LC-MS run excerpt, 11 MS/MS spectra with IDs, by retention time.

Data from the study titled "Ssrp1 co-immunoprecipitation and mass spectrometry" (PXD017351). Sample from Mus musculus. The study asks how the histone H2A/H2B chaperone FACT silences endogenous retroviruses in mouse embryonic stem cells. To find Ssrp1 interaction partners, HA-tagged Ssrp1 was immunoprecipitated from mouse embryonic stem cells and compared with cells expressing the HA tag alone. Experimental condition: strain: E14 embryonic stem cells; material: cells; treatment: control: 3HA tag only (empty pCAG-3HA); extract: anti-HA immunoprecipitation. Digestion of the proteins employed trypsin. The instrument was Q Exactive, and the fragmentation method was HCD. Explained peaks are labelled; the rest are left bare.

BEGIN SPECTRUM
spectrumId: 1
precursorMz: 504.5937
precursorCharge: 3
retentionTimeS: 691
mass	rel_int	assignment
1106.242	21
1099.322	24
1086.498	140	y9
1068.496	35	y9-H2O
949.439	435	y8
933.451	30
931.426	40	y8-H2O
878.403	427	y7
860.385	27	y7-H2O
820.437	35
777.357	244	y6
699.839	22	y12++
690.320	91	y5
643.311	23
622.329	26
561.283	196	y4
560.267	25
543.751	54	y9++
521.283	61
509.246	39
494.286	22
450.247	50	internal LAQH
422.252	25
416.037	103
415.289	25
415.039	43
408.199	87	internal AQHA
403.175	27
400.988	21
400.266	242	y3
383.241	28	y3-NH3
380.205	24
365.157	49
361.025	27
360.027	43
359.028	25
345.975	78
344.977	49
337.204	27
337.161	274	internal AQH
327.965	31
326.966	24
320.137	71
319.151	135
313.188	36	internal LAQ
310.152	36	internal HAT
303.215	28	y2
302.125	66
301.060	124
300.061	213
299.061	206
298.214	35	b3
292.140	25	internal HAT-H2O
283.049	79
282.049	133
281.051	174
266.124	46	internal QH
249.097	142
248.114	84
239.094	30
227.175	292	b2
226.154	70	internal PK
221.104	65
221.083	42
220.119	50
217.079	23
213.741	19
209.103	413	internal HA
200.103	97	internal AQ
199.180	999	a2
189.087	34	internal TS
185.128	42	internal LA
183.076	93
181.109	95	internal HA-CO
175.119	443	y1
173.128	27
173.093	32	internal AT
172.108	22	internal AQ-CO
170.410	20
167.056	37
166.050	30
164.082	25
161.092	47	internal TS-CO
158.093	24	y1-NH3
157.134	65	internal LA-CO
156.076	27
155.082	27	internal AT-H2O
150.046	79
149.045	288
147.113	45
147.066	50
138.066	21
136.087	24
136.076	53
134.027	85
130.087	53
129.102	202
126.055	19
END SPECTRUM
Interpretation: LLAQHATSEC[+58.0055]PKR 90%

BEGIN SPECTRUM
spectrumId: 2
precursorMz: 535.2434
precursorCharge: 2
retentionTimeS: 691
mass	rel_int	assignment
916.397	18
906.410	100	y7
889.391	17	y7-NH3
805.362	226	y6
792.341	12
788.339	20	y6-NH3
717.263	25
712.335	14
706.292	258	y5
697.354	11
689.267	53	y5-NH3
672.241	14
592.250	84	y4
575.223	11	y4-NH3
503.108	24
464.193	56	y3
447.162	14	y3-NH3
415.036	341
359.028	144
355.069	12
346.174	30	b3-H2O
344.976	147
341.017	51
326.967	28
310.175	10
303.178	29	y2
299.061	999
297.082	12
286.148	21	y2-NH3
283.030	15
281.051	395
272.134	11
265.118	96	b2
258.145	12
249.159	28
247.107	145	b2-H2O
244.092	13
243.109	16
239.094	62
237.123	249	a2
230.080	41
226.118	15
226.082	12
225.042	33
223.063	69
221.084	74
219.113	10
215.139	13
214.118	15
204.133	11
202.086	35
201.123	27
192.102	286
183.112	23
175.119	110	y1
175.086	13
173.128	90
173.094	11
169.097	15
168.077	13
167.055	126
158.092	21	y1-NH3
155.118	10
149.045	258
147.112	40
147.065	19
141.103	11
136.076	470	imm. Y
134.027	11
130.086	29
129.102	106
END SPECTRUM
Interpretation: YTVNQC[+58.0055]QR 90%

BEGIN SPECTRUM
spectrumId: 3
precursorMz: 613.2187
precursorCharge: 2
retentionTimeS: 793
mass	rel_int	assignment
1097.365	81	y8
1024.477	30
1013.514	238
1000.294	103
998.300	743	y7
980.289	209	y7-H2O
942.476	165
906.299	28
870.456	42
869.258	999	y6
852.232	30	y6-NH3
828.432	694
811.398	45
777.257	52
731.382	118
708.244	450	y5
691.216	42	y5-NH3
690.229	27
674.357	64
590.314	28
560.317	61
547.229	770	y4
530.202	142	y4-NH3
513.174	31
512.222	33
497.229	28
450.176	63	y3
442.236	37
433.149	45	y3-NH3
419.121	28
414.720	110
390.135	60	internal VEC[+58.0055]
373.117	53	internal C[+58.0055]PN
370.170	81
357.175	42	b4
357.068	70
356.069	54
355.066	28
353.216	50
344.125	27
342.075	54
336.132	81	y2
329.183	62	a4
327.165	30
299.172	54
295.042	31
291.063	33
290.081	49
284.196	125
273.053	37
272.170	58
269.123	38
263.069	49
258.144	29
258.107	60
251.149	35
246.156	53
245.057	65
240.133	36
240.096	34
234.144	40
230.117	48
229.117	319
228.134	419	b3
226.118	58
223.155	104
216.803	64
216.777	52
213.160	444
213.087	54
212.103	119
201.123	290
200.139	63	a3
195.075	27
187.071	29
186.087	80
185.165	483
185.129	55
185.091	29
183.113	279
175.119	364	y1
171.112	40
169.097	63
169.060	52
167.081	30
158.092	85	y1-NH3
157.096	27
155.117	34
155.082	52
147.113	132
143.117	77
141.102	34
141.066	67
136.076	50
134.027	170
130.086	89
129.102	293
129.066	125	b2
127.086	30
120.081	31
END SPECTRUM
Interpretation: GAVEC[+58.0055]C[+58.0055]PNC[+58.0055]R 90%
Apparently also in the isolation window: VLANPGNSQVAR/2 at m/z 613.34, with 213.160 b2 | 246.156 y2 | 284.196 b3 | 560.317 y5 | 674.357 y6 | 731.382 y7 | 828.432 y8 | 942.476 y9 | 1013.514 y10

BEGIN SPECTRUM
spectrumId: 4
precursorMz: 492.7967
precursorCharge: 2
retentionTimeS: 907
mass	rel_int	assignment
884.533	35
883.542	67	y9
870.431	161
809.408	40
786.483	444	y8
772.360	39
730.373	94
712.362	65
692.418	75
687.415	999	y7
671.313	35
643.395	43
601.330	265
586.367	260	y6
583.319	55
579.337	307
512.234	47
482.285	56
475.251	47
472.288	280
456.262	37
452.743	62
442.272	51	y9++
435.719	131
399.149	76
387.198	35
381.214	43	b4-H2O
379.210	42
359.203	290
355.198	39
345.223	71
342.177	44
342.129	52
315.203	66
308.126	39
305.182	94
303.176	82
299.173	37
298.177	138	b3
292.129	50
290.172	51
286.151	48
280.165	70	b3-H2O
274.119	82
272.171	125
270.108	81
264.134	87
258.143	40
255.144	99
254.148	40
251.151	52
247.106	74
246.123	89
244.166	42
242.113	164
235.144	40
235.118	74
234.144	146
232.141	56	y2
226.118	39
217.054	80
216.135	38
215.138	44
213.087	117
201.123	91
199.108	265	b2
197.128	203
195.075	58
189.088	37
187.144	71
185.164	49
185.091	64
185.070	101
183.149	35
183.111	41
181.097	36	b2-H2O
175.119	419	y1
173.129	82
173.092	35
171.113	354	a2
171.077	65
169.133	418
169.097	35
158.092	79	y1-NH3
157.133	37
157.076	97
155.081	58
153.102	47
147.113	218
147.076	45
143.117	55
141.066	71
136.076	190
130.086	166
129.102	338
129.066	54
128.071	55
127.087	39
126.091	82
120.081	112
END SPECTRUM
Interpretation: TPVTALAVGR 98%

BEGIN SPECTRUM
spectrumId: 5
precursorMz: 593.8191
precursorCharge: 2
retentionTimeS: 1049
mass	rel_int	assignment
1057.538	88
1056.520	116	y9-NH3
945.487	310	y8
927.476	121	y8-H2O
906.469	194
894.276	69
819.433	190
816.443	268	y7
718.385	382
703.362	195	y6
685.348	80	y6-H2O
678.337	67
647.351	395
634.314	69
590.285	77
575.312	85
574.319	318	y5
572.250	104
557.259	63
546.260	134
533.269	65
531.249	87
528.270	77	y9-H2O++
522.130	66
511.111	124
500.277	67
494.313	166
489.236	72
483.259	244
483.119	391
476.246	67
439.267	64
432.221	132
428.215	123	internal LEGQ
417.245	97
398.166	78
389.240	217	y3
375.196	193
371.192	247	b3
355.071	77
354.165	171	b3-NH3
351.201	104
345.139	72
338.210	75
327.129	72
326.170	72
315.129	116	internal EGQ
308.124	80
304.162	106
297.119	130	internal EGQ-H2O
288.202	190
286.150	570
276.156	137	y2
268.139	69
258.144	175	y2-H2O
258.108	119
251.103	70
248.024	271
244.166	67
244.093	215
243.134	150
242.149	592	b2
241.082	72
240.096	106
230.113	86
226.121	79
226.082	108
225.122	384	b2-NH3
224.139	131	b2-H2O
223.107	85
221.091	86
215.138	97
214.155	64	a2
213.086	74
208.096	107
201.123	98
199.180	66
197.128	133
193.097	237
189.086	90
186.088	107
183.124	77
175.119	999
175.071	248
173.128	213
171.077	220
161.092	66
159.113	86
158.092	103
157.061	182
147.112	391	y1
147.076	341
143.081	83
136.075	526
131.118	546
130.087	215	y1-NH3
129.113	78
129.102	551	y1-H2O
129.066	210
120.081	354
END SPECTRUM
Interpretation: IQELEGQLEK 99%

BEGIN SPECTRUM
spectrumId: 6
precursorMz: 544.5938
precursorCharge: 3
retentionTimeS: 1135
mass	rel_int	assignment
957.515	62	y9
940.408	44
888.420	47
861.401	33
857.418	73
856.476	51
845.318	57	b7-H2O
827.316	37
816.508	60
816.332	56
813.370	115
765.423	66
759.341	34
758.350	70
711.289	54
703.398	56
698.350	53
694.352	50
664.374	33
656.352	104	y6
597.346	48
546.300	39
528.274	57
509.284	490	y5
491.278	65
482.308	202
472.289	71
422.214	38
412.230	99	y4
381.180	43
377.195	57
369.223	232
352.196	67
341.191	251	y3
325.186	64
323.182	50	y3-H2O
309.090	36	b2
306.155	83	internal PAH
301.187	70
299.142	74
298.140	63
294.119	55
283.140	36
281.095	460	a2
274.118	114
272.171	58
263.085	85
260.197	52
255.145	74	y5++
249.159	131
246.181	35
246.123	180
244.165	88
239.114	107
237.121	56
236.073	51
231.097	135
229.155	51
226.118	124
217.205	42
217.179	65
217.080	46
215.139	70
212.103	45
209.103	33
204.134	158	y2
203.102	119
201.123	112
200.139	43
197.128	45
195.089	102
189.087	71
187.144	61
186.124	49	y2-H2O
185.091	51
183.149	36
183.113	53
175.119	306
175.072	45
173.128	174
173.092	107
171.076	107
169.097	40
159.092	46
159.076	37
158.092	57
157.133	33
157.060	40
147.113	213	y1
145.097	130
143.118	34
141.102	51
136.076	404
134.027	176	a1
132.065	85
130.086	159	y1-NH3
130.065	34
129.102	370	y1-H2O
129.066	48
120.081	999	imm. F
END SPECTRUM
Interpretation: C[+58.0055]FQTHTSLFPAHGK 90%

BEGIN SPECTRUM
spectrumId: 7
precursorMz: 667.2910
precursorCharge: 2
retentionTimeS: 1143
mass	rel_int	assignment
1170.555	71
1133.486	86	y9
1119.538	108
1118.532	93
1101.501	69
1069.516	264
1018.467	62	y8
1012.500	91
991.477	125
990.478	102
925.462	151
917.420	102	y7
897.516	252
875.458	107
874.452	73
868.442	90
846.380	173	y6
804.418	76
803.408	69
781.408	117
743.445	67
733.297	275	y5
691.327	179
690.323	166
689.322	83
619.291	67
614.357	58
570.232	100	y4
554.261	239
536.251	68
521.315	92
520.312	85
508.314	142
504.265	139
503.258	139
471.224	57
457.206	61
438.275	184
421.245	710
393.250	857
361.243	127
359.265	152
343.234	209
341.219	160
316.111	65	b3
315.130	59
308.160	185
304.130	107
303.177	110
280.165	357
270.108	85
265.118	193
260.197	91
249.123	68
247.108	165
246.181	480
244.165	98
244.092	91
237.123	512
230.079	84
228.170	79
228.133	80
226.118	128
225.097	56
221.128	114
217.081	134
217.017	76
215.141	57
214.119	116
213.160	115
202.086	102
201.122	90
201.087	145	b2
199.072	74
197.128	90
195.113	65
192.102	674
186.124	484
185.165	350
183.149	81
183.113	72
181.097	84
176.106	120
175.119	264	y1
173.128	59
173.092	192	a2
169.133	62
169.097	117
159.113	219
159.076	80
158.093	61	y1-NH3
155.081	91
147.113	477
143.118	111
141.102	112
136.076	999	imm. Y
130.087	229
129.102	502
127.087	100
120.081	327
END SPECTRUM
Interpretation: AEDTAIYYC[+58.0055]AR 90%

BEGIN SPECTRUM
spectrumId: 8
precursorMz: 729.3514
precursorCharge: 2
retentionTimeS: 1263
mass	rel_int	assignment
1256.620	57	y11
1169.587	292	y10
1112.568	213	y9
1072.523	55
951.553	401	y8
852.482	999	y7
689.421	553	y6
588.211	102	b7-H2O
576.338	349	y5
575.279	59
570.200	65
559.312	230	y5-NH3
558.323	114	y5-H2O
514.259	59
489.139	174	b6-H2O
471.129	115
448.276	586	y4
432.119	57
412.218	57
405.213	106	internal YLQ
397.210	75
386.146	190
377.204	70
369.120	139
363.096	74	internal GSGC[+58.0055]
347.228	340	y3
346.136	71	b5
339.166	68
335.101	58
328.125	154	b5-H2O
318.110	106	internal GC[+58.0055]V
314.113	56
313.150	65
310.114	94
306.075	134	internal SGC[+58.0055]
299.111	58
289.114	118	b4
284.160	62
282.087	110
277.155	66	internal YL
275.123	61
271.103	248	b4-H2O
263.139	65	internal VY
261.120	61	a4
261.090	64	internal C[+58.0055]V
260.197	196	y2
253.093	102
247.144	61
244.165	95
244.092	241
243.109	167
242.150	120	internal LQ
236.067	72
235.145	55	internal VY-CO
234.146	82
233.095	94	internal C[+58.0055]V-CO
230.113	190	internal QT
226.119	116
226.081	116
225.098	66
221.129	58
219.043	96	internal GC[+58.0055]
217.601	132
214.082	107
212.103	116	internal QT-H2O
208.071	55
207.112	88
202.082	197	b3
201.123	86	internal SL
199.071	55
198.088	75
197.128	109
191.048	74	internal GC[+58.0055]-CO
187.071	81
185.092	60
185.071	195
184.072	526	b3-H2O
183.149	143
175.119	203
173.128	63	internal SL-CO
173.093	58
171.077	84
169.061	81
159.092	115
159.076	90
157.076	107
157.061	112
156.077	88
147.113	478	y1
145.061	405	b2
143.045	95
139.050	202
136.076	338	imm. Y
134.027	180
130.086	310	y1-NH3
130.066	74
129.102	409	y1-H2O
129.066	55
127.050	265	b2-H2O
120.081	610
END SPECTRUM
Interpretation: GSGSGC[+58.0055]VYLQTSLK 90%

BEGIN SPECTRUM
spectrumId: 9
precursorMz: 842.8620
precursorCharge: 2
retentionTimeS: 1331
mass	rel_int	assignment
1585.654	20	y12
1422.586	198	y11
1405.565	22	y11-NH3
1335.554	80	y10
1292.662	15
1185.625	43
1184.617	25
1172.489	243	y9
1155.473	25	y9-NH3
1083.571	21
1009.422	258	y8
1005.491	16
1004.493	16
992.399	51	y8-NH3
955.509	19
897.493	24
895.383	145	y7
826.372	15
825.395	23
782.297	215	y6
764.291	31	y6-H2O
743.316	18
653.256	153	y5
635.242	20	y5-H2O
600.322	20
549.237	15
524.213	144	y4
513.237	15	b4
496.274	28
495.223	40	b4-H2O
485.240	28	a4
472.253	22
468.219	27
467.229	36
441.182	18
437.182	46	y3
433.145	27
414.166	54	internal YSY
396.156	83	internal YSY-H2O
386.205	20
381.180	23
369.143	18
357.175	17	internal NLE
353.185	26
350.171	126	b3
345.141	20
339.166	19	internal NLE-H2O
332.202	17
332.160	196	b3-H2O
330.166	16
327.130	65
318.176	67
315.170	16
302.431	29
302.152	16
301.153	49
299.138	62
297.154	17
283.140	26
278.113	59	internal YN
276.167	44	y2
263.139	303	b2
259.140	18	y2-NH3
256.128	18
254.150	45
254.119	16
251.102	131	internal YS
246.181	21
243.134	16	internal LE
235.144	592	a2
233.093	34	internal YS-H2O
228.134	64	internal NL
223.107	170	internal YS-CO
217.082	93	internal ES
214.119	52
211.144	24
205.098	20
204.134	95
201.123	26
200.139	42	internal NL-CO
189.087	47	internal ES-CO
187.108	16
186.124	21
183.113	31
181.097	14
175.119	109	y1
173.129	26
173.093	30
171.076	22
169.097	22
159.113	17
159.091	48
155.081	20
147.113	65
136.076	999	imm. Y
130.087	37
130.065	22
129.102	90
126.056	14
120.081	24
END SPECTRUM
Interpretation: VYSYYNLEESC[+58.0055]TR 90%

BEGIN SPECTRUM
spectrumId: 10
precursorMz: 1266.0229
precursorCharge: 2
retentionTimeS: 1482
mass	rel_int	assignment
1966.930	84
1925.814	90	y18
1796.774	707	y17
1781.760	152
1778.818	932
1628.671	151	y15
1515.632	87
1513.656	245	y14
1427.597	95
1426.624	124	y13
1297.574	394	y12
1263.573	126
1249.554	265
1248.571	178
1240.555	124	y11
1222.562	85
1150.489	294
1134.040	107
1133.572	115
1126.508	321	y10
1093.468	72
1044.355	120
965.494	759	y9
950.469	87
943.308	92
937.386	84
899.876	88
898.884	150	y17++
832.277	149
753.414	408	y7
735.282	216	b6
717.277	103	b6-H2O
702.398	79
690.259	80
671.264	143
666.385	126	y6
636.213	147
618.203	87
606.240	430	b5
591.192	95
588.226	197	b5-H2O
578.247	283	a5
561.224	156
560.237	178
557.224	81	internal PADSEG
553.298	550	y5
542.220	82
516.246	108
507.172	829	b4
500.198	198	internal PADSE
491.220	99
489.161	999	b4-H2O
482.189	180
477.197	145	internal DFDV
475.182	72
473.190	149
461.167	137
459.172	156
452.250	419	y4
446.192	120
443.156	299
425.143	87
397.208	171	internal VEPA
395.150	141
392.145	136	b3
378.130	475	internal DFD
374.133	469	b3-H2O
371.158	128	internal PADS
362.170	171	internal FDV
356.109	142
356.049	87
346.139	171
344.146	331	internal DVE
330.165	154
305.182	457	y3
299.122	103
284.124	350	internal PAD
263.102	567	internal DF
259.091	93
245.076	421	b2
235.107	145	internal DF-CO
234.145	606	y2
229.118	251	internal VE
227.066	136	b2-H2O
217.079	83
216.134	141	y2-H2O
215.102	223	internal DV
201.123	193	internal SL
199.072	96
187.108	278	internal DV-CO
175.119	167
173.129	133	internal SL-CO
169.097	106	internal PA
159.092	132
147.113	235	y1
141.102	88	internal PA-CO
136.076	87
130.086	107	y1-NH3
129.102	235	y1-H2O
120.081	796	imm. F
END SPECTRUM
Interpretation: EDFDVEPADSEGNC[+58.0055]PDSLTFASK 90%

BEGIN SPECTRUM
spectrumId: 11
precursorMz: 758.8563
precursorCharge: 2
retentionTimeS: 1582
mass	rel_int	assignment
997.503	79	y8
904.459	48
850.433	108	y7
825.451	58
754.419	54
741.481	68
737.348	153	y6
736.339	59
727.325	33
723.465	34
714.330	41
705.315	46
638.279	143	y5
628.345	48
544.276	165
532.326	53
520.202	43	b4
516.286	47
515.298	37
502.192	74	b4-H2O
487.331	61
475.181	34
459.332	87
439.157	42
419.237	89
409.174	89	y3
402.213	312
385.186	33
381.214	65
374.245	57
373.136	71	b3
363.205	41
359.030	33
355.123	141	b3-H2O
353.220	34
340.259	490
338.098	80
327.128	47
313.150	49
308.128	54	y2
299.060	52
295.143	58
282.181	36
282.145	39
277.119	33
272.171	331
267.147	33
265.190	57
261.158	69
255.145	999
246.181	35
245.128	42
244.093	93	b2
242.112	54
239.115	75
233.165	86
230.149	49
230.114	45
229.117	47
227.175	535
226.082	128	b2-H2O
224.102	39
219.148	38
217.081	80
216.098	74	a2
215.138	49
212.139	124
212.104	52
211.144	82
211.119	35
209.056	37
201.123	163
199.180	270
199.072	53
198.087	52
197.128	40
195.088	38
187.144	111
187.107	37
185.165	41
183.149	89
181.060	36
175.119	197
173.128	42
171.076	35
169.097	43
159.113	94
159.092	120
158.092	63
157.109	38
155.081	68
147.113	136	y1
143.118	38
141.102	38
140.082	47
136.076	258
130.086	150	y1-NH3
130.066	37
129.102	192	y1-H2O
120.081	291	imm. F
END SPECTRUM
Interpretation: ENEFFIVTQTC[+58.0055]K 90%